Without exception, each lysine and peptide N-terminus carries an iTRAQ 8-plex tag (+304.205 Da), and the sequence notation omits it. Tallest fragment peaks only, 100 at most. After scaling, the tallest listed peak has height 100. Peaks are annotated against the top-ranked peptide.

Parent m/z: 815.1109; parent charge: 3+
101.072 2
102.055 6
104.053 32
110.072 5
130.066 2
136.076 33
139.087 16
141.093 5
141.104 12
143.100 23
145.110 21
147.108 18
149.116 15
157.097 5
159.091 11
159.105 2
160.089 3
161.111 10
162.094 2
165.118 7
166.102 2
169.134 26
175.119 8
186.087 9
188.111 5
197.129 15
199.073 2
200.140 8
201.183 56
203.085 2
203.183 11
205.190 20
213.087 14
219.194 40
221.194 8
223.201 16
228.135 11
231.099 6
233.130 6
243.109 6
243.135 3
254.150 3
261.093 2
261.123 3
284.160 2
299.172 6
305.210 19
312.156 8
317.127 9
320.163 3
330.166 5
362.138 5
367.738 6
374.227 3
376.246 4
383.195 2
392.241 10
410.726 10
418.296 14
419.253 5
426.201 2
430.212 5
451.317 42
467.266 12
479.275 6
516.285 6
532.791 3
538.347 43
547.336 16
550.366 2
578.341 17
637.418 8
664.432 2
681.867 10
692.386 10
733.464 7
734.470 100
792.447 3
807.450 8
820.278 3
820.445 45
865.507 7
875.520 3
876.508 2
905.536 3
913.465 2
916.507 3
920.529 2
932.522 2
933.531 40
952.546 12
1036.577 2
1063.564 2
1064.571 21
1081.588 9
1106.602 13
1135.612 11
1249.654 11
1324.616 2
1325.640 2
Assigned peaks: 451.32 is y1 +K, 538.35 is y2 +S, 637.42 is y3 +V, 734.47 is y4 +P, 367.74 is y4++, 865.51 is y5 +M, 952.55 is y6 +S, 1081.59 is y7 +E, 392.24 is b1 +S, 479.28 is b2 +S, 578.34 is b3 +V, 692.39 is b4 +N, 820.45 is b5 +Q, 933.53 is b6 +L, 1064.57 is b7 +M, 1135.61 is b8 +A, 1249.65 is b9 +N, 1063.56 is y7-H2O, 532.79 is y7-NH3++, 681.87 is y10-NH3++, 916.51 is b6-NH3, 792.45 is a5, 905.54 is a6, 1036.58 is a7, 284.16 is int PVS, 299.17 is int ANL, 312.16 is int LES-H2O, 317.13 is int MAN, 330.17 is int LES, 430.21 is int LMAN, 101.07 is imm. Q, 102.06 is imm. E, 104.05 is imm. M, 305.21 is tag ion
Ranked matches:
1. SSVNQLMANLESMPVSK [firm, 99%]
Mods: only the fixed ones
Error: +1.5 ppm
Explained intensity: 46%
Bond coverage: 16 of 16
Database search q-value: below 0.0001
Order taken from the database: none

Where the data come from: Derived from Acanthochromis polyacanthus. Proteolysis: trypsin. These spectra were measured on Q Exactive HF.